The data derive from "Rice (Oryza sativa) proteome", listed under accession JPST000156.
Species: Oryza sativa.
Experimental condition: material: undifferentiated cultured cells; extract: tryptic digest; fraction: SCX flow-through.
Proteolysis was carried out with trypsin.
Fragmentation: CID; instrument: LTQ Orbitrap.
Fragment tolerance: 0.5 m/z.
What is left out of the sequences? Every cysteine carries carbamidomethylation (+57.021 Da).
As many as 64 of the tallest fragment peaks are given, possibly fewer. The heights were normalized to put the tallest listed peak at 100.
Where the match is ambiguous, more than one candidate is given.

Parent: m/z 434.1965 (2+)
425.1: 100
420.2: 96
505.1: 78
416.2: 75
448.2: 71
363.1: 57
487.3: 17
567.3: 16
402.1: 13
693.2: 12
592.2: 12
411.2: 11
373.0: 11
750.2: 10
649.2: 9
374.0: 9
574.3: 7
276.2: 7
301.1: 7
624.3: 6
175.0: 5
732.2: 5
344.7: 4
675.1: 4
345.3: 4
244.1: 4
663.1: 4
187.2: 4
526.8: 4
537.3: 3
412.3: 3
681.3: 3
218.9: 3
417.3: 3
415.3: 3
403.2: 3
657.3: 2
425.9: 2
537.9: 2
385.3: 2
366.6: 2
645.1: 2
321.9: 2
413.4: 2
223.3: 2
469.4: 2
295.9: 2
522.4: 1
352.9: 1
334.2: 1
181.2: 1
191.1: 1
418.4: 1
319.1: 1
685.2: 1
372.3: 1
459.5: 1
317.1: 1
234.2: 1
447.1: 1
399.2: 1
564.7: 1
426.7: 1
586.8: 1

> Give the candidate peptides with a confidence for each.
1) GEGGFGSTGV, 0.99

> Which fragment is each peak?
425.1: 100 parent-H2O++
420.2: 96 y5+
505.1: 78 b6+
416.2: 75 ?
448.2: 71 b5+
363.1: 57 y4+
487.3: 17 b6-H2O+
567.3: 16 y6+
402.1: 13 ?
693.2: 12 b8+
592.2: 12 b7+
411.2: 11 ?
373.0: 11 ?
750.2: 10 b9+
649.2: 9 ?
374.0: 9 ?
574.3: 7 b7-H2O+
276.2: 7 y3+
301.1: 7 b4+
624.3: 6 y7+
175.0: 5 y2+
732.2: 5 b9-H2O+
344.7: 4 ?
675.1: 4 ?
345.3: 4 ?
244.1: 4 b3+
663.1: 4 ?
187.2: 4 b2+
526.8: 4 ?
537.3: 3 ?
412.3: 3 ?
681.3: 3 y8+
218.9: 3 ?
417.3: 3 ?
415.3: 3 ?
403.2: 3 ?
657.3: 2 ?
425.9: 2 ?
537.9: 2 ?
385.3: 2 ?
366.6: 2 ?
645.1: 2 ?
321.9: 2 ?
413.4: 2 ?
223.3: 2 ?
469.4: 2 ?
295.9: 2 ?
522.4: 1 ?
352.9: 1 ?
334.2: 1 ?
181.2: 1 ?
191.1: 1 ?
418.4: 1 ?
319.1: 1 ?
685.2: 1 ?
372.3: 1 ?
459.5: 1 ?
317.1: 1 ?
234.2: 1 ?
447.1: 1 ?
399.2: 1 ?
564.7: 1 ?
426.7: 1 ?
586.8: 1 ?

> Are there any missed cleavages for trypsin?
No, none.